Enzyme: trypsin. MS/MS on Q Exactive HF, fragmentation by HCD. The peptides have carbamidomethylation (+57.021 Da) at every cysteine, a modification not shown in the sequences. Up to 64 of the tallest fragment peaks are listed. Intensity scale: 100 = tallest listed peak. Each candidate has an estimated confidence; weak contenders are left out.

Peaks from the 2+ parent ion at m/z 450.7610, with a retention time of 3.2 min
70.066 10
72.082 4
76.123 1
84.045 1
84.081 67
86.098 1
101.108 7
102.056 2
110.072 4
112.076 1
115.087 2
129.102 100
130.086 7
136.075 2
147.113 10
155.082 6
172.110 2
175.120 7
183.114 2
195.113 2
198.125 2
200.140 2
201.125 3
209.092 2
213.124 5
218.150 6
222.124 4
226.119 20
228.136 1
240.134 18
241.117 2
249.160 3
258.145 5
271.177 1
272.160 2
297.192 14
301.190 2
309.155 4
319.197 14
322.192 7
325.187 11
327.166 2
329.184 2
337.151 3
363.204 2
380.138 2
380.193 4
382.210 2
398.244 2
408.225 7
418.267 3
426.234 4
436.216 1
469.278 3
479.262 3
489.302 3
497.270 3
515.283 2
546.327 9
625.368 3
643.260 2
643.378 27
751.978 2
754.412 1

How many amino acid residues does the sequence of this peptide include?
It contains 9 residues.

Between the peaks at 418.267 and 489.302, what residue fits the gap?
The match is alanine (A): gap 71.035, residue mass 71.037.

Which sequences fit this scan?
KEPGAVTAK (prob. 0.99)

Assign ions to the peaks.
ion	m/z
imm(P)	70.066
imm(V)	72.082
imm(E-H2O)	84.045
imm(K-NH3)	84.081
a1	101.108
imm(E)	102.056
y1-H2O	129.102
y1-NH3	130.086
y1	147.113
y2-H2O	200.140
y2-NH3	201.125
y2	218.150
int(PGA)	226.119
int(GAV)	228.136
b2-H2O	240.134
b2-NH3	241.117
b2	258.145
int(AVT)	272.160
y3-H2O	301.190
y3	319.197
y7++	322.192
int(PGAV)	325.187
int(GAVT)	329.184
y4	418.267
int(PGAVT)	426.234
y5	489.302
int(PGAVTA)	497.270
y6	546.327
y7-H2O	625.368
y7	643.378
b8	754.412

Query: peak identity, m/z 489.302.
For m/z 489.302, the assignment is y5: the last 5 residues (AVTAK), charge 1+.

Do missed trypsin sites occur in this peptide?
Total missed: 1 (after K1).